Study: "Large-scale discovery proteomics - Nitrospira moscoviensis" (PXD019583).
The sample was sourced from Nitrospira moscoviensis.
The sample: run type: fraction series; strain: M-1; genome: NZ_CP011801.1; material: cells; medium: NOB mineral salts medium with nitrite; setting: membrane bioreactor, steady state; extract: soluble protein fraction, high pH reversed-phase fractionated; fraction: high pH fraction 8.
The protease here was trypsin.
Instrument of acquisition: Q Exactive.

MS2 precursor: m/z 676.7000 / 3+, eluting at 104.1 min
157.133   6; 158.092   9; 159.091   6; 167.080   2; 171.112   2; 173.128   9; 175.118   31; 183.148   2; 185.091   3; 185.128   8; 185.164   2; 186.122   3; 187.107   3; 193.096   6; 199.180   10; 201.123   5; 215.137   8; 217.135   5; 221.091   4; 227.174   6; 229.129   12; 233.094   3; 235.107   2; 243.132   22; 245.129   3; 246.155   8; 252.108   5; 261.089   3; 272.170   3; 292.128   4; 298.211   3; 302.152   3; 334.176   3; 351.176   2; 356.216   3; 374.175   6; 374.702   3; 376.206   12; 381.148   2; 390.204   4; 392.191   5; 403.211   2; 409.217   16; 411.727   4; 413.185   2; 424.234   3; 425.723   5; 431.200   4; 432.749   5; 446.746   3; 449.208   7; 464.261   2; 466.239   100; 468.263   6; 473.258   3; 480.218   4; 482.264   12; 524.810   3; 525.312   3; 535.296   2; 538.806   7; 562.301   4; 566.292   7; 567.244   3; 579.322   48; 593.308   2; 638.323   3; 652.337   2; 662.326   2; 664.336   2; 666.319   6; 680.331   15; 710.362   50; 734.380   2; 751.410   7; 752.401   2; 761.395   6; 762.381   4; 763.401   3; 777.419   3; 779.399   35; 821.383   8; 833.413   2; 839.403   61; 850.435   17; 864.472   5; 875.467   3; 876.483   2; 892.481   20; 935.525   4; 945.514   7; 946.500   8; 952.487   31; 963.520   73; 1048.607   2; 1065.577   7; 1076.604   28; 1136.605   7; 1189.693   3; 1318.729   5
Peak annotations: {"175.118": "y1", "246.155": "y2", "409.217": "y3", "466.239": "y4", "579.322": "y5", "710.362": "y6", "839.403": "y7", "952.487": "y8", "1065.577": "y9", "1136.605": "y10", "201.123": "b2", "566.292": "b5", "680.331": "b6", "779.399": "b7", "390.204": "b7 2+", "892.481": "b8", "446.746": "b8 2+", "963.520": "b9", "482.264": "b9 2+", "1076.604": "b10", "538.806": "b10 2+", "1189.693": "b11", "1318.729": "b12", "158.092": "y1-NH3", "229.129": "y2-NH3", "392.191": "y3-NH3", "449.208": "y4-NH3", "562.301": "y5-NH3", "662.326": "b6-H2O", "761.395": "b7-H2O", "762.381": "b7-NH3", "945.514": "b9-H2O", "946.500": "b9-NH3", "473.258": "b9-H2O 2+", "173.128": "a2", "652.337": "a6", "751.410": "a7", "935.525": "a9", "1048.607": "a10", "157.133": "int. LA-CO", "171.112": "int. LG", "185.128": "int. LA", "187.107": "int. SV", "193.096": "int. GY-CO", "199.180": "int. IL-CO", "215.137": "int. LE-CO", "217.135": "int. ML-CO", "221.091": "int. GY", "227.174": "int. IL", "233.094": "int. EM-CO", "235.107": "int. YA", "243.132": "int. LE", "245.129": "int. ML", "252.108": "int. HN", "261.089": "int. EM", "292.128": "int. GYA", "298.211": "int. LAI", "302.152": "int. MLG", "334.176": "int. LGY", "351.176": "int. HNV", "356.216": "int. ILE", "374.175": "int. LEM", "381.148": "int. EHN", "464.261": "int. HNVL", "480.218": "int. VEHN"}
Best match: LSVEHNVLAILEMLGYAR
Confidence in the match: 99%
Modified residues: none | Matched intensity: 85% | Stretches of unproven order: L1-S2, V3-H5